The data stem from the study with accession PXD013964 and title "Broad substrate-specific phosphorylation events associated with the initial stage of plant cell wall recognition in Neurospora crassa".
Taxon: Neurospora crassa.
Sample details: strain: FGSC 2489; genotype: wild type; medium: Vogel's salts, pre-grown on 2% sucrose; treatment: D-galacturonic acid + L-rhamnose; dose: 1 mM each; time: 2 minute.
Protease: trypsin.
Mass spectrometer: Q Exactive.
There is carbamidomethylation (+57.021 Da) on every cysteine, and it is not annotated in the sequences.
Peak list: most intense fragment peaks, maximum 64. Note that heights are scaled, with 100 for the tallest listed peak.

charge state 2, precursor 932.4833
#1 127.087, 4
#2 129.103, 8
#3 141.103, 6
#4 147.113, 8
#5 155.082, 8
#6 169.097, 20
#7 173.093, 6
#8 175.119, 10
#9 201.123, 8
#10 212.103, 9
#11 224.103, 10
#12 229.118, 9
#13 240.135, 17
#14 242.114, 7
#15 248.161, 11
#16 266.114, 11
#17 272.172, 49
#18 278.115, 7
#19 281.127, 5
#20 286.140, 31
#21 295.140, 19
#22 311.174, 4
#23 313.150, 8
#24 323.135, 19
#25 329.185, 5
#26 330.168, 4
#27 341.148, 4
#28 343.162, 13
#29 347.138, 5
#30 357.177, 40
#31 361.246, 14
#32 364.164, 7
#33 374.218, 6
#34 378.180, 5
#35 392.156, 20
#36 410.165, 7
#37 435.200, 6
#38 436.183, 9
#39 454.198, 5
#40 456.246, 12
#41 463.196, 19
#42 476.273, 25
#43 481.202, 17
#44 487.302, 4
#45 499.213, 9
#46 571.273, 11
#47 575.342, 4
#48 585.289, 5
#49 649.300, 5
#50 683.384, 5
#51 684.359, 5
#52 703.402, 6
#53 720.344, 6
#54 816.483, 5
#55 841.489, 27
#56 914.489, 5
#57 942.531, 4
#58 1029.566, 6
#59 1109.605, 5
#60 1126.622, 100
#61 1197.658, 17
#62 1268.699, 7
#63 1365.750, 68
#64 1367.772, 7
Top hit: EGPGSAPAAPSTPASVIAQR
Estimated probability: 99%
Alternatives: -
PTMs: none; Formula: C79H130N24O28; Calculated mass: 1862.9486 Da; Intensity explained: 61%; Bond coverage: 11 of 19; From protein: Fimbrin (fim, Q7RVP7); Location: 85-104; Taxon: Neurospora crassa; Neutral mass: 1862.952 Da
Explained peaks:
y1 175.119
y3 374.218
y4 487.302
y8 841.489
y9 942.531
y10 1029.566
y11 1126.622
y12 1197.658
y13 1268.699
y14 1365.750
y14++ 683.384
b4 341.148
b6 499.213
y11-NH3 1109.605
b3-H2O 266.114
b4-H2O 323.135
b5-H2O 410.165
b6-H2O 481.202
b8-H2O 649.300
b9-H2O 720.344
a4 313.150
GP-CO internal 127.087
AP-CO internal 141.103
GP internal 155.082
AP internal 169.097
GPG internal 212.103
PGS-H2O internal 224.103
APA internal 240.135
PGS internal 242.114
PST internal 286.140
APAA internal 311.174
APST internal 357.177